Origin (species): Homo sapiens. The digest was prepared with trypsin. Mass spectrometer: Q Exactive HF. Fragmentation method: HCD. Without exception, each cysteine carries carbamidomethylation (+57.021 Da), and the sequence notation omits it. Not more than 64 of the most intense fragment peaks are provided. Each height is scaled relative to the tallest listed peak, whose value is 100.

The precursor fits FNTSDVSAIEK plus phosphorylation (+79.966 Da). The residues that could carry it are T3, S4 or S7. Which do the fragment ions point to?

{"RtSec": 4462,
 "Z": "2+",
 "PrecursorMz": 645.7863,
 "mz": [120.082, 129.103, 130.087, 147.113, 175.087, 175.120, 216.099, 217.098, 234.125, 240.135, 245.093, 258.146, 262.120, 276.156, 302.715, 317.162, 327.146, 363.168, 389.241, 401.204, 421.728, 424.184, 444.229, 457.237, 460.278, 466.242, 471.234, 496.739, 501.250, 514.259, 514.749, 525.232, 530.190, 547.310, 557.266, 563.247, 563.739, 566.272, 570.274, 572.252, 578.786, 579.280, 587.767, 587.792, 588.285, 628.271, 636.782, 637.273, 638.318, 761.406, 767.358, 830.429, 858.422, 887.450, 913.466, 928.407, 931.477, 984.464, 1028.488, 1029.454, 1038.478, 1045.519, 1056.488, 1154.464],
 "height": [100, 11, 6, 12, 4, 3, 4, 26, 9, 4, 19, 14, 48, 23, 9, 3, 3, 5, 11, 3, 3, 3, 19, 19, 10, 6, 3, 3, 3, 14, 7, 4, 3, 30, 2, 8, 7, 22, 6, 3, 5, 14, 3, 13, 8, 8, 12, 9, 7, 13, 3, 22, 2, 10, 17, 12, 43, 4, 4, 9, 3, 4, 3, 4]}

Modified at S4: FNTS(ph)DVSAIEK. What is seen for b3 at 363.168 and y8 at 928.407 fits S4 and does not fit T3. Compatible with y5 at 547.310 and y7 at 761.406: S4. Not compatible: S7.

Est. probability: 0.99
Assigned peaks: 147.113 (y1), 276.156 (y2), 389.241 (y3), 460.278 (y4), 547.310 (y5), 761.406 (y7), 928.407 (y8), 1029.454 (y9), 572.252 (y10^2), 262.120 (b2), 363.168 (b3), 129.103 (y1-H2O), 130.087 (y1-NH3), 258.146 (y2-H2O), 830.429 (y8-H3PO4), 931.477 (y9-H3PO4), 466.242 (y9-H3PO4^2), 1045.519 (y10-H3PO4), 563.247 (y10-H2O^2), 563.739 (y10-NH3^2), 245.093 (b2-NH3), 234.125 (a2), 636.782 (precursor-H2O^2), 637.273 (precursor-NH3^2), 216.099 (internal NT), 401.204 (internal SAIE), 120.082 (imm F)